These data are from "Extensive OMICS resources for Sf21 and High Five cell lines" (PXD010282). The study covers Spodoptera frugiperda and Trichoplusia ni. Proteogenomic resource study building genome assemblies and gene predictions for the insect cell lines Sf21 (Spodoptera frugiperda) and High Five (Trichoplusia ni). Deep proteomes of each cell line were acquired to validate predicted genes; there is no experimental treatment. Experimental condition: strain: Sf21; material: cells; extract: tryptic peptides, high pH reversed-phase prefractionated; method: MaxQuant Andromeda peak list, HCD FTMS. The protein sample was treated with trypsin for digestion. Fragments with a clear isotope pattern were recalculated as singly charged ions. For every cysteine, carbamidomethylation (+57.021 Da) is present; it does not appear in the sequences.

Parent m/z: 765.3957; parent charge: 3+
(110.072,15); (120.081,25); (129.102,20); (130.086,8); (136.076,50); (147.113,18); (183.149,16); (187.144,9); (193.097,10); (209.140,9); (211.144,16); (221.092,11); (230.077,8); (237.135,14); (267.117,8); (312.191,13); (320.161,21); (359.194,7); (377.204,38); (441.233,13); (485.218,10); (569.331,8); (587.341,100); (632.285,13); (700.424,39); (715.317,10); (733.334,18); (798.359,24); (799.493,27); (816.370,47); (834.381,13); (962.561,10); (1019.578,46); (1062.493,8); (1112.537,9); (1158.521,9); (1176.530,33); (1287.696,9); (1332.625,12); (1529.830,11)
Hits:
1. HVTM[Oxidation]FTTLDGGVGYVLPITEK [99%]
Modified residues: oxidation on M4; Molecular formula: C104H164N24O32S; Calculated mass: 2293.1664 Da; Cleavages seen: 14 of 20; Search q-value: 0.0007; Observed mass: 2293.165 Da
Fragment matches:
  147.11 y1
  377.20 y3
  587.34 y5
  700.42 y6
  799.49 y7
  962.56 y8
  1019.58 y9
  237.14 b2
  485.22 b4
  632.29 b5
  733.33 b6
  834.38 b7
  1062.49 b9
  1176.53 b11
  1332.63 b13
  129.10 y1-H2O
  130.09 y1-NH3
  359.19 y3-H2O
  569.33 y5-H2O
  715.32 b6-H2O
  816.37 b7-H2O
  1112.54 b11-CH4SO
  1158.52 b11-H2O
  209.14 a2
  183.15 int. LP-CO
  193.10 int. GY-CO
  211.14 int. LP
  221.09 int. GY
  230.08 int. DGG
  312.19 int. PIT
  320.16 int. VGY
  441.23 int. PITE
  110.07 Imm-H
  120.08 Imm-F
  136.08 Imm-Y